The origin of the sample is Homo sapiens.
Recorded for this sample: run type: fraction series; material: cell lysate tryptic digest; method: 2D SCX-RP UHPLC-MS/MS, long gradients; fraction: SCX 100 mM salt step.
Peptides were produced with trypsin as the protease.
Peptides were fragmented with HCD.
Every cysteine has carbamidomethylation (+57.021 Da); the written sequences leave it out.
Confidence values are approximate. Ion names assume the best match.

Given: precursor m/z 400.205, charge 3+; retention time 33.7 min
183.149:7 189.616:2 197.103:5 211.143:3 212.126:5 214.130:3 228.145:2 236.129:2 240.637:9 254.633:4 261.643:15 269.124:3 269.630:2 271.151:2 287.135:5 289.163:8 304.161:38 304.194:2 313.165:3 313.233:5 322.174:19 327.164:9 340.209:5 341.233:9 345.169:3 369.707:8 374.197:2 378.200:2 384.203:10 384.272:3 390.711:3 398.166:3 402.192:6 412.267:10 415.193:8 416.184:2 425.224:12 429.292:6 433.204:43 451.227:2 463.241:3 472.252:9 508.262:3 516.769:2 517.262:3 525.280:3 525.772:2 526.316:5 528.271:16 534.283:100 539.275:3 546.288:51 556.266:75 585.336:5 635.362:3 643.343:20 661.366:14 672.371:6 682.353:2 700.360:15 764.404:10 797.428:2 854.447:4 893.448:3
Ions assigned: y2 +ER at 304.16, y3 +Q[+0.9840] at 433.20, y4 +L at 546.29, y5 +P at 643.34, y5^2 at 322.17, y6 +G at 700.36, y10^2 at 534.28, b3 +MGR at 345.17, b4 +G at 402.19, b6 +PG at 556.27, b7^2 +P at 327.16, y2-17 at 287.14, y3-18 at 415.19, y5-18^2 at 313.17, y6-18 at 682.35, y10-18^2 at 525.28, y10-17^2 at 525.77, b6-18^2 at 269.63, a4 at 374.20, a6 at 528.27, internal PL-28 at 183.15, internal PL at 211.14, internal GR at 214.13, internal GRG at 271.15
Ranking:
#1 MGRGPGPLQ[+0.9840]ER [secure]
Modified residues: deamidation on Q9 | Molecular formula: C49H83N17O16S | Calculated monoisotopic mass: 1197.5924 Da | Explained intensity: 68% | Bonds covered: 8 of 10 | From protein: Matrin-3 (MATR3, P43243) | Residues: 253-263 | Measured neutral mass: 1197.593 Da | Stretches of unproven order: G2-R3, E10-R11